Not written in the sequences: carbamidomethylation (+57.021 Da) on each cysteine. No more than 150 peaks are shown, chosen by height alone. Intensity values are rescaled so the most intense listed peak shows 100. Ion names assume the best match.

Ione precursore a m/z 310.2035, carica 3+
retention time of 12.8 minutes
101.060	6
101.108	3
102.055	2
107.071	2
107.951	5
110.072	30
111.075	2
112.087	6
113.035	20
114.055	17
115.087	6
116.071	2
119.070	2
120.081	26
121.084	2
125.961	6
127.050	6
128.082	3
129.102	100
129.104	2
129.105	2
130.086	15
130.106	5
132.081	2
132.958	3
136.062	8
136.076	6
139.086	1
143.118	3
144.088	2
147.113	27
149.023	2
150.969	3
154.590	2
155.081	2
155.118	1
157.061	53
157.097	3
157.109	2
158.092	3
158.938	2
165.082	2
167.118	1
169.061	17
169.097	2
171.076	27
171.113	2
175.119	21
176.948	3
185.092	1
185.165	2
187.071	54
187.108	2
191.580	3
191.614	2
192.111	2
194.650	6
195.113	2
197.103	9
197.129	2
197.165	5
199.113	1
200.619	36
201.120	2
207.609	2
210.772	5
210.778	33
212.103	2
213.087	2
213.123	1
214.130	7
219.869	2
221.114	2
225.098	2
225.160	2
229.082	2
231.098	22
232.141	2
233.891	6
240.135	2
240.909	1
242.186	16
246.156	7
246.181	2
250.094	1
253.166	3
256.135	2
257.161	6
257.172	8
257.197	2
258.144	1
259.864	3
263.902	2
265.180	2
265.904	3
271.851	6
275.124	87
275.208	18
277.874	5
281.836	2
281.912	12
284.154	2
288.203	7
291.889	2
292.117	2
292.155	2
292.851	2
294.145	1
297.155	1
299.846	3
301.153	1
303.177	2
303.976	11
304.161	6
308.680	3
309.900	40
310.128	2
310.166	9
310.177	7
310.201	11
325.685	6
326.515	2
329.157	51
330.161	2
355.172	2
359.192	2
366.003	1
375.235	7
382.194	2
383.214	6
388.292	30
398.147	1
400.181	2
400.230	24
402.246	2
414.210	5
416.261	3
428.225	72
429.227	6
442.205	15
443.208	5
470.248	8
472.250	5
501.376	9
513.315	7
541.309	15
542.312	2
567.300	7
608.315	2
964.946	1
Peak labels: 129.102 [y1-H2O] | 428.225 [b4] | 329.157 [b3] | 388.292 [y3] | 147.113 [y1] | 400.230 [a4] | 275.208 [y2] | 130.086 [y1-NH3] | 541.309 [b5] | 310.201 [precursor+++] | 197.103 [b2-NH3] | 501.376 [y4] | 513.315 [a5] | 214.130 [b2] | 429.227 [b4 13C] | 194.650 [y3++] | 112.087 [immonium R-NH3] | 101.108 [immonium K] | 257.197 [y2-H2O] | 330.161 [b3 13C] | 165.082 [b3++] | 542.312 [b5 13C]
Shortlist:
#1 GRDVILKK - secure, 99%
Molecular formula: C41H77N13O11 | Error: +2.3 ppm | Bond coverage: 6 of 7 | Species: Mus musculus | Neutral mass: 927.589 Da

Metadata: Organism: Mus musculus. Conditions of this sample: material: brain hemisphere dissociated cells; genotype: wild type (R6/2 littermate); treatment: not cross-linked; extract: oligo(dT) pull-down of RNA-bound peptides; method: Q Exactive HF, C18 nanoLC, DDA. Digestion was done with trypsin. Fragmentation method: HCD.